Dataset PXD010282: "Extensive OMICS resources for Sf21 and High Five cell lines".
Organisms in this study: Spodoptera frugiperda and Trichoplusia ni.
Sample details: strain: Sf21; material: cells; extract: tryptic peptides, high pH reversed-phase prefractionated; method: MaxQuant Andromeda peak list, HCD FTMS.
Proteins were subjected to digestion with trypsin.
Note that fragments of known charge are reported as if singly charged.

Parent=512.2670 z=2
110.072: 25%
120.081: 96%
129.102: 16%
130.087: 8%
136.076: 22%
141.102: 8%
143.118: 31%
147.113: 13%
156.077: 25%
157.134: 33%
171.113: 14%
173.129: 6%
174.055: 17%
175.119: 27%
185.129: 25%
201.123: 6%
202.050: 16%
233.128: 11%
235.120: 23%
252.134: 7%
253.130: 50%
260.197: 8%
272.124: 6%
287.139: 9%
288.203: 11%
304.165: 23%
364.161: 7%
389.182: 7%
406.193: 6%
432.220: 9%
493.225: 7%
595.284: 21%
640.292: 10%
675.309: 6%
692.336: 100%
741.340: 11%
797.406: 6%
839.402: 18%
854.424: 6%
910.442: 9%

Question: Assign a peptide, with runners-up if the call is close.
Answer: LAFPYQER (confidence 99%)

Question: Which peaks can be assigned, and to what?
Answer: 120.08 is immonium F, 136.08 is immonium Y, 157.13 is a2, 175.12 is y1, 185.13 is b2, 287.14 is y2-NH3, 304.17 is y2, 389.18 is PYQ internal, 432.22 is y3, 595.28 is y4, 675.31 is y5-NH3, 692.34 is y5, 839.40 is y6, 910.44 is y7

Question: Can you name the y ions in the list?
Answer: y1, y2, y3, y4, y5, y6 and y7.

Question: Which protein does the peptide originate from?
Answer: Cyclic GMP-AMP synthase-like receptor isoform X1 (LOC118262444, A0A9R0CUD0, Spodoptera frugiperda), residues 255 to 262; the same sequence is also encoded elsewhere (other genes: 1).